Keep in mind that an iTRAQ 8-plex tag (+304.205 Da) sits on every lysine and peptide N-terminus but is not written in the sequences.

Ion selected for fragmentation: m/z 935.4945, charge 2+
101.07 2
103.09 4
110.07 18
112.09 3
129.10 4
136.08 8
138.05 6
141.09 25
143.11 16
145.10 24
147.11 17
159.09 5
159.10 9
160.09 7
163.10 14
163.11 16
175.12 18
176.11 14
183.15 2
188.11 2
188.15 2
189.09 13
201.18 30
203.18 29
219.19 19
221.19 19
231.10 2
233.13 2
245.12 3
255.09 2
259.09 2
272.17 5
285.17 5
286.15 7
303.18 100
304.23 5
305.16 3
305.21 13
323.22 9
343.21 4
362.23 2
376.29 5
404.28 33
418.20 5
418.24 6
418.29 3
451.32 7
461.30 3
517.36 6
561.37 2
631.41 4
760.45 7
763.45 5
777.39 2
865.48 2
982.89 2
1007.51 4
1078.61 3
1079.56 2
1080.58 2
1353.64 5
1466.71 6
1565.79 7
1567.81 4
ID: VINEYSSILEDQR - confident, 99%
Mods: only the fixed ones
Elemental formula: C74[13C]7H132N21[15N]O28
Intensity explained: 36%
Precursor neutral mass: 1868.974 Da
Termini: one end was not made by the enzyme
Stretches of unproven order: Y5-E10
Peak identities:
ion	m/z
imm. Q	101.07
imm. R-NH3	112.09
imm. Y	136.08
y1	175.12
y2-H2O	285.17
y2-NH3	286.15
y2	303.18
a1	376.29
b1	404.28
y3	418.20
b2	517.36
b3	631.41
b4	760.45
b7-H2O	1079.56
y11	1353.64
y12	1466.71
b11	1567.81

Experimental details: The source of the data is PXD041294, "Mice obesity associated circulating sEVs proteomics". Plasma/serum diluted in PBS, differential centrifugation, ultracentrifugation at 160,000 x g with 0.22 µm filtration to isolate sEVs; trypsin digestion, iTRAQ 8-plex labelling, two-dimensional LC, Q Exactive Orbitrap DDA top 20. Sample details: organism: Mus musculus; strain: C57BL/6; material: circulating small extracellular vesicles from blood; extract: ultracentrifugation-purified small extracellular vesicles, tryptic peptides; diet: control diet and high fat diet samples mixed (iTRAQ). Digest: trypsin. The instrument was Q Exactive.